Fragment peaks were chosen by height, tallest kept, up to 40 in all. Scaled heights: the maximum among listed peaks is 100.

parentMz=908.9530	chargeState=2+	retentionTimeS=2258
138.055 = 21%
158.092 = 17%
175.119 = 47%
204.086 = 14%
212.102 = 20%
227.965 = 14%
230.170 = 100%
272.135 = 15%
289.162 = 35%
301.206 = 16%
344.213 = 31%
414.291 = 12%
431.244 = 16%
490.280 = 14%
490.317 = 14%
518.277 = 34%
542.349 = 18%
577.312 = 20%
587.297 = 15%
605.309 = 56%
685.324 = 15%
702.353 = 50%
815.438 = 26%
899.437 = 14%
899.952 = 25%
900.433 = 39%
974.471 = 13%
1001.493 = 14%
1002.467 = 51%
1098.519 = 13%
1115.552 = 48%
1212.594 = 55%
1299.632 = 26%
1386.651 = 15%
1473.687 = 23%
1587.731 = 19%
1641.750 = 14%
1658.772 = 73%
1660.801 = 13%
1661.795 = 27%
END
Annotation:
y1 175.119
y8 815.438
y10 1001.493
y13 1299.632
y14 1386.651
y15 1473.687
b1 344.213
b2 431.244
b3 518.277
b4 605.309
b5 702.353
b8 1002.467
b9 1115.552
b10 1212.594
y1-NH3 158.092
b4-H2O 587.297
b9-NH3 1098.519
a3 490.280
a4 577.312
a8 974.471
parent-H2O(2+) 899.952
parent-NH3(2+) 900.433
internal-PN 212.102
tag ion 230.170
Top hit: (tmt)-NSSSPNGELPNASSAR
Certainty: 0.99
Calculated mass: 1815.8914 Da
Mass error: +0.0 ppm
Matched intensity: 70%
Cleavages seen: 10 of 15
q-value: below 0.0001
From protein: Titin (clone 1.14, B7Z0I8)
Position in protein: 2158-2173
Observed mass: 1815.891 Da

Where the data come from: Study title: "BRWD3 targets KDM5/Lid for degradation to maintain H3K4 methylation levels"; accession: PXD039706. Sample from Drosophila melanogaster. Experimental condition: material: embryos; time: 18-24 h after egg laying; extract: anti-HA immunoprecipitation; mixed conditions: BRWD3-HA IP and Oregon-R control IP, 3 replicates each. The protein sample was treated with trypsin for digestion. For these measurements the instrument was Orbitrap Fusion and fragmentation was done by HCD.